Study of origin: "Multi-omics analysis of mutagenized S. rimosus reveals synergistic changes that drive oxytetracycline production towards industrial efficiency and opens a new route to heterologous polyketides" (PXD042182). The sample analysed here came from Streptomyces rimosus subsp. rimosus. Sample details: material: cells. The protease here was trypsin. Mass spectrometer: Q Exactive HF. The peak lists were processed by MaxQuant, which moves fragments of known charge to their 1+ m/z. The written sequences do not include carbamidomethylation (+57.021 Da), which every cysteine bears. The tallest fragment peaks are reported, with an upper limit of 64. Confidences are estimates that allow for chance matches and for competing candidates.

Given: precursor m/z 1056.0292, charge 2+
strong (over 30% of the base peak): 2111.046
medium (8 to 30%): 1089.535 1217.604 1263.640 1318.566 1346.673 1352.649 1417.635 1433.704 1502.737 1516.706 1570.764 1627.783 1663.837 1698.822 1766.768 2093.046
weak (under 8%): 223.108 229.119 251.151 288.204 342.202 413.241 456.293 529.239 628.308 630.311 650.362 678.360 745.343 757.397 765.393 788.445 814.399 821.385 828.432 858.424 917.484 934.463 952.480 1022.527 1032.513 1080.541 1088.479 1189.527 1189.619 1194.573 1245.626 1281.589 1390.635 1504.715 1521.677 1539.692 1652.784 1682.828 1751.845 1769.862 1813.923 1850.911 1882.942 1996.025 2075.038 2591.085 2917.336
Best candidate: DLLAAGHSTGVGDEGGFAPALR
ID confidence: 0.99
Competing matches: n/a
PTMs: none
Theoretical neutral mass: 2110.0443 Da
Share of listed intensity explained: 52%
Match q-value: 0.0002
Neutral mass: 2110.044 Da
Order taken from the database: G10-V11, G15-A18, P19-A20, L21-R22
Fragment annotation:
* 229.119 = b2
* 288.204 = y2
* 342.202 = b3
* 413.241 = b4
* 456.293 = y4
* 650.362 = a7
* 678.360 = b7
* 765.393 = b8
* 788.445 = y8
* 814.399 = y17++
* 917.484 = y9
* 1022.527 = b11
* 1032.513 = y10
* 1089.535 = y11
* 1194.573 = b13
* 1245.626 = y13
* 1346.673 = y14
* 1433.704 = y15
* 1570.764 = y16
* 1627.783 = y17
* 1698.822 = y18
* 1751.845 = y19-H2O
* 1769.862 = y19
* 1882.942 = y20
* 1996.025 = y21
* 2111.046 = precursor